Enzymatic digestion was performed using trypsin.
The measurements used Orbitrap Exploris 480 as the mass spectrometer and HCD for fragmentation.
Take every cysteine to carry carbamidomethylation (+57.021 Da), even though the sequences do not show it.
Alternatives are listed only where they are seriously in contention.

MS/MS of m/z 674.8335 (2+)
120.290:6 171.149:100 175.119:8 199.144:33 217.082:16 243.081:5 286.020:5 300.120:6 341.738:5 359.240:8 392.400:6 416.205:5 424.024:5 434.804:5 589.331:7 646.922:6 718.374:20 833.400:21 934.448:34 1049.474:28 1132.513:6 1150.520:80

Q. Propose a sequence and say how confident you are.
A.
1. VVTDTDETELAR | 99%

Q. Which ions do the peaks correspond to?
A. a2 171.15; y10 1150.52; y8 934.45; b2 199.14; y9 1049.47; y7 833.40; y6 718.37; internal TD 217.08; y1 175.12; y3 359.24; y5 589.33; y10-H2O 1132.51

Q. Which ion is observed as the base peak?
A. That peak, m/z 171.149, is a2: the first 2 residues (VV), charge 1+, minus CO.

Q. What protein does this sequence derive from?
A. Eukaryotic translation initiation factor 2 subunit 1 (EIF2S1, P05198), residues 277 to 288.

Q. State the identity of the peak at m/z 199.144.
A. m/z 199.144 corresponds to b2, i.e. the first 2 residues (VV), charge 1+.